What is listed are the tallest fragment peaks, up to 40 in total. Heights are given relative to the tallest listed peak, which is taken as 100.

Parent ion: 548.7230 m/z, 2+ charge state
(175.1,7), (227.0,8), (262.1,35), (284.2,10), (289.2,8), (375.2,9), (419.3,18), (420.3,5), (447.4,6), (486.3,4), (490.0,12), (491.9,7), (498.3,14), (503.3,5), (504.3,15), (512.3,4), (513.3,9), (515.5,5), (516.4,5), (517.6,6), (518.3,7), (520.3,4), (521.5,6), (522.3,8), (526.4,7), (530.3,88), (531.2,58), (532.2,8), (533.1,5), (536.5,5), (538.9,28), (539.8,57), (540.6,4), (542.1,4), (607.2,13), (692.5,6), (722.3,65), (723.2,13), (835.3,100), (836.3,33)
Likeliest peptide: TC[+57.0215]IDC[+57.0215]ENGK [99%]
Chemical formula: C41H69N13O18S2 | Monoisotopic mass: 1095.4325 Da | Error: -1.0 ppm | Backbone bonds with an ion: 5 of 8 | Observed mass: 1095.431 Da | Stretches of unproven order: E6-K9
Identified fragments:
262.1  b2
375.2  b3
447.4  y4
498.3  y8 2+
539.8  parent-H2O 2+
607.2  y5
722.3  y6
723.2  y6 isotope
835.3  y7
836.3  y7 isotope

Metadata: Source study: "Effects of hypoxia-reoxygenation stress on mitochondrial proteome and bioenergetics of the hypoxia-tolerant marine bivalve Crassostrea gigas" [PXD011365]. The sample analysed here came from Magallana gigas. Sample details: material: gill mitochondria; extract: phosphoprotein-enriched mitochondrial proteins. The digesting enzyme was trypsin. The fragment scans are low resolution (about ±0.5 m/z).